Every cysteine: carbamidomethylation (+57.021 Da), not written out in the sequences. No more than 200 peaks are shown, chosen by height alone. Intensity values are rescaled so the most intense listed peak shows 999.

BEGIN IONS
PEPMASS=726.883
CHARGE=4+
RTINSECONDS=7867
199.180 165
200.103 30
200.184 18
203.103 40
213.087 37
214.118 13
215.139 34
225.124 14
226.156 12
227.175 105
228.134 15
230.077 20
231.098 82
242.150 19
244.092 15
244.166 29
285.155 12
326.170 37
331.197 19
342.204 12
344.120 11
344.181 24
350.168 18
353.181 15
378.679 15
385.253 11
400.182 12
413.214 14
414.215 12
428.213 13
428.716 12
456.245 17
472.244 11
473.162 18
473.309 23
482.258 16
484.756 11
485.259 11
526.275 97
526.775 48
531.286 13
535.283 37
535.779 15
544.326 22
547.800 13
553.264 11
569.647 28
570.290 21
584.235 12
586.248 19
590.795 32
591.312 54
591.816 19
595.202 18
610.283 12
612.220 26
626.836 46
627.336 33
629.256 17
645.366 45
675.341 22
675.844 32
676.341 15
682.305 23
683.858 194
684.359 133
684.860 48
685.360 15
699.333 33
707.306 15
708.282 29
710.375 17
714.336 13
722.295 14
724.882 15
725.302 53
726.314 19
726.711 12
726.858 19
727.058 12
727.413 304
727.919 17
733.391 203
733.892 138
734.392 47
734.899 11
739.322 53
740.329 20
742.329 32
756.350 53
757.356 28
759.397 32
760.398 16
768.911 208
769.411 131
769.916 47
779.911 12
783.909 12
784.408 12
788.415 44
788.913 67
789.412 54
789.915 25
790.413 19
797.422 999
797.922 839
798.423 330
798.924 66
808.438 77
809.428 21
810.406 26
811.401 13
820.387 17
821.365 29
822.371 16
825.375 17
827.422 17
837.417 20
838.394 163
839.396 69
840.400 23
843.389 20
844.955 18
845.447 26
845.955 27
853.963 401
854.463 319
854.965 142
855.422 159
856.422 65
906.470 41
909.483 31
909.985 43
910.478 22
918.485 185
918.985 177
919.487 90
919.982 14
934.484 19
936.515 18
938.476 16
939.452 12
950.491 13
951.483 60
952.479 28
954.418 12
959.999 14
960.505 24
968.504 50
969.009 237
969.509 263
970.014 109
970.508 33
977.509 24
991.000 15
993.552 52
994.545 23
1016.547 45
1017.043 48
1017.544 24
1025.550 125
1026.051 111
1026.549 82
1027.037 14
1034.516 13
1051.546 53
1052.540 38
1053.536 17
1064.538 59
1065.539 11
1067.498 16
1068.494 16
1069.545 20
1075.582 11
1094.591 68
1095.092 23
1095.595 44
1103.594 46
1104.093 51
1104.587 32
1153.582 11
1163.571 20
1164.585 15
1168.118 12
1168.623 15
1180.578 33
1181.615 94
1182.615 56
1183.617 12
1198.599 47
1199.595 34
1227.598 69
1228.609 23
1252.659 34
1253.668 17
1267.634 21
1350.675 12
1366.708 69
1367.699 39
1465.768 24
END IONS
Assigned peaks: 199.180 (a(2)), 200.184 (a(2) isotope), 203.103 (internal TE-CO), 213.087 (internal TE-H2O), 214.118 (internal VN), 215.139 (internal LT), 226.156 (y(2)-H2O), 227.175 (b(2)), 228.134 (internal GAV), 230.077 (internal DN), 231.098 (internal TE), 242.150 (internal LGA), 244.092 (internal NE), 244.166 (y(2)), 285.155 (internal AVN), 326.170 (internal LTE-H2O), 331.197 (y(3)), 342.204 (b(3)), 344.120 (internal DNN), 344.181 (internal LTE), 400.182 (internal NEGV), 456.245 (b(4)), 473.162 (internal DNNE), 544.326 (y(5)), 547.800 (y(10) 2+), 553.264 (b(5)-NH3), 569.647 (y(17) 3+), 570.290 (b(5)), 591.312 (y(11) 2+), 591.816 (y(11) 2+ isotope), 626.836 (y(12) 2+), 627.336 (y(12) 2+ isotope), 645.366 (y(6)), 675.341 (y(13)-NH3 2+), 675.844 (y(13)-NH3 2+ isotope), 676.341 (y(13)-NH3 2+ 2nd isotope), 682.305 (b(6)-NH3), 683.858 (y(13) 2+), 684.359 (y(13) 2+ isotope), 684.860 (y(13) 2+ 2nd isotope), 685.360 (y(13) 2+ 3rd isotope), 699.333 (b(6)), 724.882 (y(14)-NH3 2+), 733.391 (y(14) 2+), 733.892 (y(14) 2+ isotope), 734.392 (y(14) 2+ 2nd isotope), 734.899 (y(14) 2+ 3rd isotope), 739.322 (b(7)-NH3), 740.329 (b(7)-NH3 isotope), 756.350 (b(7)), 757.356 (b(7) isotope), 768.911 (y(15) 2+), 769.411 (y(15) 2+ isotope), 769.916 (y(15) 2+ 2nd isotope), 788.415 (y(16)-H2O 2+), 788.913 (y(16)-NH3 2+), 789.412 (y(16)-NH3 2+ isotope), 789.915 (y(16)-NH3 2+ 2nd isotope), 790.413 (y(16)-NH3 2+ 3rd isotope), 797.422 (y(16) 2+), 797.922 (y(16) 2+ isotope), 798.423 (y(16) 2+ 2nd isotope), 798.924 (y(16) 2+ 3rd isotope), 808.438 (y(7)), 827.422 (a(8)), 837.417 (b(8)-H2O), 838.394 (b(8)-NH3), 839.396 (b(8)-NH3 isotope), 840.400 (b(8)-NH3 2nd isotope), 844.955 (y(17)-H2O 2+), 845.447 (y(17)-NH3 2+), 845.955 (y(17)-NH3 2+ isotope), 853.963 (y(17) 2+), 854.463 (y(17) 2+ isotope), 854.965 (y(17) 2+ 2nd isotope), 855.422 (b(8)), 856.422 (b(8) isotope), 909.483 (y(18)-H2O 2+), 909.985 (y(18)-H2O 2+ isotope), 918.485 (y(18) 2+), 918.985 (y(18) 2+ isotope), 919.487 (y(18) 2+ 2nd isotope), 919.982 (y(18) 2+ 3rd isotope), 950.491 (b(9)-H2O), 951.483 (b(9)-NH3), 952.479 (b(9)-NH3 isotope), 959.999 (y(19)-H2O 2+), 960.505 (y(19)-NH3 2+), 968.504 (b(9)), 969.009 (y(19) 2+), 969.509 (y(19) 2+ isotope), 970.014 (y(19) 2+ 2nd isotope), 970.508 (y(19) 2+ 3rd isotope), 993.552 (y(9)), 1016.547 (y(20)-H2O 2+), 1017.043 (y(20)-H2O 2+ isotope), 1017.544 (y(20)-H2O 2+ 2nd isotope), 1025.550 (y(20) 2+), 1026.051 (y(20) 2+ isotope), 1026.549 (y(20) 2+ 2nd isotope), 1051.546 (b(10)-H2O), 1069.545 (b(10)), 1094.591 (y(10)), 1095.595 (y(10) isotope), 1103.594 (y(22) 2+), 1104.093 (y(22) 2+ isotope), 1104.587 (y(22) 2+ 2nd isotope), 1168.118 (y(23) 2+), 1168.623 (y(23) 2+ isotope), 1180.578 (b(11)-H2O), 1198.599 (b(11)), 1199.595 (b(11) isotope), 1252.659 (y(12)), 1253.668 (y(12) isotope), 1366.708 (y(13)), 1367.699 (y(13) isotope), 1465.768 (y(14))
Candidates, best first:
1) ILDNNEGVLTELGAVNASTGKYTGRSPK	99%
Modified residues: none
Elemental formula: C124H206N36O44
Calculated mass: 2903.4989 Da
Intensity explained: 81%
Backbone bonds with an ion: 23 of 27
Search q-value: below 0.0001
Precursor neutral mass: 2903.503 Da
Likely also present: ILYSAFDLVEQR/2 at m/z 727.39, with 531.286 (y(4)), 759.397 (y(6)), 810.406 (b(7)), 906.470 (y(7)), 977.509 (y(8)), 1064.538 (y(9)), 1227.598 (y(10))

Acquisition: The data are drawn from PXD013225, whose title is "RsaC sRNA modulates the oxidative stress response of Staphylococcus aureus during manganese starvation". This one is from Staphylococcus aureus. The sample: material: cytoplasmic proteins; method: label-free nanoLC-MS/MS. Enzymatic digestion was performed using trypsin.